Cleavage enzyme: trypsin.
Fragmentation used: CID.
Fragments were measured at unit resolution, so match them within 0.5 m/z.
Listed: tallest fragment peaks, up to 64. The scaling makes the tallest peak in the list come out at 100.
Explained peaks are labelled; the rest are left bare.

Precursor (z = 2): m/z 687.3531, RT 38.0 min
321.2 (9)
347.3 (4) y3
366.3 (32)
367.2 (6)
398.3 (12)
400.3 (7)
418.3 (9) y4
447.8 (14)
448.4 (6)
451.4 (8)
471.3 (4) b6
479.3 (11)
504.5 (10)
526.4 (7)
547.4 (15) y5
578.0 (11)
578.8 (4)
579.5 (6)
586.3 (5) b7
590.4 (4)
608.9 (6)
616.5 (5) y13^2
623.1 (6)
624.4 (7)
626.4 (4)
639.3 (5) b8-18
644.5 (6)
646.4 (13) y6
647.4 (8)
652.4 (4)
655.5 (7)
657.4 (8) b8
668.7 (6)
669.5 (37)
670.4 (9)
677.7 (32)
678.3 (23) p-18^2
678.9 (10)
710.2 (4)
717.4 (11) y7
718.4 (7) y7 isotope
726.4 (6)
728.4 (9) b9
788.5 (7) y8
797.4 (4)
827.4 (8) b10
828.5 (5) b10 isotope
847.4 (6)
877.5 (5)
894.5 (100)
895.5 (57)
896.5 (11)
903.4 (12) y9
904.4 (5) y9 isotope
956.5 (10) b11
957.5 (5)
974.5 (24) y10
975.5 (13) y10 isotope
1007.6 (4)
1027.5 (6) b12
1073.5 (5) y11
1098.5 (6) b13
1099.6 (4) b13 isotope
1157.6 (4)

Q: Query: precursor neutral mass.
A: 1372.692 Da; that is (m/z − 1.00728) times 2.

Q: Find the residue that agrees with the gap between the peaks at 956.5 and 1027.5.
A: A difference of 71.0 is observed; it matches alanine (A), residue mass 71.0.

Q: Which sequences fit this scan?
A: AASAVADAAVEAATR [near certain]

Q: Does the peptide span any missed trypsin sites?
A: No, none.

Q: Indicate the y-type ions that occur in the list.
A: y3, y4, y5, y6, y7, y8, y9, y10, y11 and y13.